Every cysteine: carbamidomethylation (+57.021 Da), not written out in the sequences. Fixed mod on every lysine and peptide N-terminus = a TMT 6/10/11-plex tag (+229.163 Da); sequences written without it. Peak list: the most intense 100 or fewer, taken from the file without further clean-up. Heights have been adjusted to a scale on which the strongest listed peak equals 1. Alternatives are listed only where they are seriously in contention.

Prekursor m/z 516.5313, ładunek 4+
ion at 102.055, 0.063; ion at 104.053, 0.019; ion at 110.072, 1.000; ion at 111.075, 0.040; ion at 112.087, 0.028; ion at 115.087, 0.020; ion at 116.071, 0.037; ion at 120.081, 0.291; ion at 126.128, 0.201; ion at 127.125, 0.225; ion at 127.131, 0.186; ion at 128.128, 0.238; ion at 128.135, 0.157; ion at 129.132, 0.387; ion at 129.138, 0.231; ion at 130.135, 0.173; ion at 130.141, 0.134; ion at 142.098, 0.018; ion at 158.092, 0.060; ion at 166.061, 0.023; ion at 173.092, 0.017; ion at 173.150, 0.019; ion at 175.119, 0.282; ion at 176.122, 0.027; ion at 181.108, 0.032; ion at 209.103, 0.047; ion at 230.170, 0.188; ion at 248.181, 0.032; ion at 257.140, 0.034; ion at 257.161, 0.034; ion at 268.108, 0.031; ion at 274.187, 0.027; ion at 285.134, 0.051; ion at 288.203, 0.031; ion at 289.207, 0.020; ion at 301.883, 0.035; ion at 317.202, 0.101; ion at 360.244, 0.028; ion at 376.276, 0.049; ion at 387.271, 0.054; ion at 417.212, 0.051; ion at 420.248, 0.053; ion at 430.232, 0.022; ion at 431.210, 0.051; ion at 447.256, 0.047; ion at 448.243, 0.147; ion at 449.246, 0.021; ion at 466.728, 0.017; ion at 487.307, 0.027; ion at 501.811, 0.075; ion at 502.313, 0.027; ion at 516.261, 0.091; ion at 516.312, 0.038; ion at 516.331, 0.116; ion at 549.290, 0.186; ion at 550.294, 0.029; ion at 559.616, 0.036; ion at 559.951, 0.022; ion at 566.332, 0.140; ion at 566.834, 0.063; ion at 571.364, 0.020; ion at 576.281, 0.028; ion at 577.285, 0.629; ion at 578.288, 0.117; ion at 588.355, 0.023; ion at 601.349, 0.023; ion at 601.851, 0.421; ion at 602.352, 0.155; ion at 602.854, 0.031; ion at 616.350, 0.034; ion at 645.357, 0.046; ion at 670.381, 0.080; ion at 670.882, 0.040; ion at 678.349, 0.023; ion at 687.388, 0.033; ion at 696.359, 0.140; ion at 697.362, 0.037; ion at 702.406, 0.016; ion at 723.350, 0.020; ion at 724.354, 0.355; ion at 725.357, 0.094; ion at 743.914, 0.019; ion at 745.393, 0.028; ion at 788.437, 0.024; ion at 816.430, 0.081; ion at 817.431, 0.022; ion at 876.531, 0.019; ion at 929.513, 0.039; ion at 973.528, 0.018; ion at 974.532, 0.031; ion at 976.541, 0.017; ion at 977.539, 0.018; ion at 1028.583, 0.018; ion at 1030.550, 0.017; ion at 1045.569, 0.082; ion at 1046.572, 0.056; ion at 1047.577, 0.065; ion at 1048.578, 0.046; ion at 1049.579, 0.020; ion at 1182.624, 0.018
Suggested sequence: SMEFHAEKEEIVR (0.99)
Modified residues: only the fixed ones
Theoretical neutral mass: 2062.0923 Da
Precursor error: +1.8 ppm
Intensity explained: 84%
Backbone bonds with an ion: 11 of 12
Precursor neutral mass: 2062.096 Da
Order not shown by the fragments: none
Assignments:
Imm-H: 110.072
b3: 577.285
y8²⁺: 601.851
reporter: 129.132
b4: 724.354
Imm-F: 120.081
y1: 175.119
reporter: 128.128
reporter: 129.138
reporter: 127.125
reporter: 126.128
tag ion: 230.170
a3: 549.290
reporter: 127.131
reporter: 130.135
reporter: 128.135
y8²⁺ 13C: 602.352
b2: 448.243
a4: 696.359
y7²⁺: 566.332
reporter: 130.141
b3 13C: 578.288
b1: 317.202
b4 13C: 725.357
y9²⁺: 670.381
y6²⁺: 501.811
y7²⁺ 13C: 566.834
Imm-E: 102.055
y1-NH3: 158.092
y3: 387.271
a2: 420.248
b5²⁺: 431.210
int(FH): 285.134
y9³⁺: 447.256
int(HA): 209.103
y5: 645.357
y9²⁺ 13C: 670.882
Imm-H 13C: 111.075
a4 13C: 697.362
b10³⁺: 559.616
int(FH-CO): 257.140
int(EKE): 616.350
y2-NH3: 257.161
int(AEKE): 687.388
int(HA-CO): 181.108
y8²⁺ 13C2: 602.854
a3 13C: 550.294
int(EKEE): 745.393
Imm-R-NH3: 112.087
y1 13C: 176.122
y2: 274.187
y6²⁺ 13C: 502.313
int(EK): 487.307
b10³⁺ 13C: 559.951
b2-H2O: 430.232
b2 13C: 449.246
y10²⁺: 743.914
Imm-M: 104.053
b6²⁺: 466.728

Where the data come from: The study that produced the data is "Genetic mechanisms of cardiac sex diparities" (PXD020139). This one is from Mus musculus. Sample conditions: material: heart; mixed conditions: sexes and strains or genotypes in one TMT set; fraction: 3. The peptides come from proteins digested with trypsin. The spectra come from Q Exactive HF, and fragmentation was by HCD.